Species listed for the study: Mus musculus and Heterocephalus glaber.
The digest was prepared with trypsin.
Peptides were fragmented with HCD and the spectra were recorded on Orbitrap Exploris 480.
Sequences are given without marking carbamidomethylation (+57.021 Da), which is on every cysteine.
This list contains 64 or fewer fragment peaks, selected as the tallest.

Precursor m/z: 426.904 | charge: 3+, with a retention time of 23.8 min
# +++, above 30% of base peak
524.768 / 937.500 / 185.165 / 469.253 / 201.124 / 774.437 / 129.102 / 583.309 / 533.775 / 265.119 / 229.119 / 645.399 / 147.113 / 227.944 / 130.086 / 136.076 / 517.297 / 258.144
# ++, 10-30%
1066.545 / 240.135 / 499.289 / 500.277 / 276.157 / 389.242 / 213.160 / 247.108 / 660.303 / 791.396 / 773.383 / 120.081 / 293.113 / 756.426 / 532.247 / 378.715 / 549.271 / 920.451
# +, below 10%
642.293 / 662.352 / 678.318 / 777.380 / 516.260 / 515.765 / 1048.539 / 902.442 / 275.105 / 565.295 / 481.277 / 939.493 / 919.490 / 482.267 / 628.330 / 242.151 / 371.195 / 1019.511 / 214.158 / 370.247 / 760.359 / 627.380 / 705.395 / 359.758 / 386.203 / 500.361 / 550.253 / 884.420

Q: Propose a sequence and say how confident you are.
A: IVEYEKQLEK [99%]

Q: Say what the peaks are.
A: 129.102 y1-H2O; 130.086 y1-NH3; 136.076 Imm-Y; 147.113 y1; 185.165 a2; 201.124 int VE-CO; 213.160 b2; 214.158 int QL-CO; 229.119 int VE; 242.151 int QL; 258.144 y2-H2O; 265.119 int EY-CO; 275.105 int EY-H2O; 276.157 y2; 293.113 int EY; 370.247 int KQL; 371.195 int QLE; 378.715 y6-H2O²⁺; 386.203 int EKQ; 389.242 y3; 469.253 y7²⁺; 499.289 y4-H2O; 500.277 y4-NH3; 517.297 y4; 524.768 y8-H2O²⁺; 533.775 y8²⁺; 549.271 int YEKQ; 550.253 int EYEK; 583.309 y9²⁺; 627.380 y5-H2O; 645.399 y5; 756.426 y6-H2O; 774.437 y6; 919.490 y7-H2O; 937.500 y7; 1048.539 y8-H2O; 1066.545 y8

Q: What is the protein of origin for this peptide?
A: ATP synthase peripheral stalk subunit d, mitochondrial (ATP5H, G5BND2, Heterocephalus glaber), residues 112 to 121.

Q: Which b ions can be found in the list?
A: b2.

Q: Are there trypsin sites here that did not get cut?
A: Uncut after K6; total 1.